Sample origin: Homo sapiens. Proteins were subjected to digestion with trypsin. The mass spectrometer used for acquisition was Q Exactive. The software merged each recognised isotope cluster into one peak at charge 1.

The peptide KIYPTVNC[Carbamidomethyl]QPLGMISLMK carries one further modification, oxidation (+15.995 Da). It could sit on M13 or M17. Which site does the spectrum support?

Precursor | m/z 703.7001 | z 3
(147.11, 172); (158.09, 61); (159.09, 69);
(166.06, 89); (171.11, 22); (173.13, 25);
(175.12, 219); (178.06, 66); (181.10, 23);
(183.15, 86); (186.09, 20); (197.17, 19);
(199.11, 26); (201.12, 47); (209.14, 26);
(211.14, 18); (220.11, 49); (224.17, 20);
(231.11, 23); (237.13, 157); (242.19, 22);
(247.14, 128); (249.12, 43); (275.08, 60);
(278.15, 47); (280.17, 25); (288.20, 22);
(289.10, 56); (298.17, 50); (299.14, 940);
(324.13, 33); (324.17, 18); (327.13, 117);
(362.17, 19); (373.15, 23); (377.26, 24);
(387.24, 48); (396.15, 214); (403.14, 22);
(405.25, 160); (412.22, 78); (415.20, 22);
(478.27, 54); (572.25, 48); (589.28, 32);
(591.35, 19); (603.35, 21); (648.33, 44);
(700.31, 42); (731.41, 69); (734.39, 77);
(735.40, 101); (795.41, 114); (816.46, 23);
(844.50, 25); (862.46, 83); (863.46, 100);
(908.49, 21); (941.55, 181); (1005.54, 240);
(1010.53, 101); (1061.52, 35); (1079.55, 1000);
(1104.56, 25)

There is a fit between y2 at 278.15, y4 at 478.27 and y5 at 591.35 and M13, and none between y2 at 278.15, y4 at 478.27 and y5 at 591.35 and M17. So it is M13: KIYPTVNC[Carbamidomethyl]QPLGM[Oxidation]ISLMK.

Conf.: confident, 99%
Peak annotations:
y9: 1005.54
y9-CH4SO: 941.55
y1: 147.11
b3: 405.25
y7: 795.41
y7-CH4SO: 731.41
y4: 478.27
b3-H2O: 387.24
y2: 278.15
b9: 1104.56
y8-CH4SO: 844.50
a3: 377.26
b7: 816.46
b2: 242.19
b5: 603.35
y8: 908.49
b2-H2O: 224.17
y5: 591.35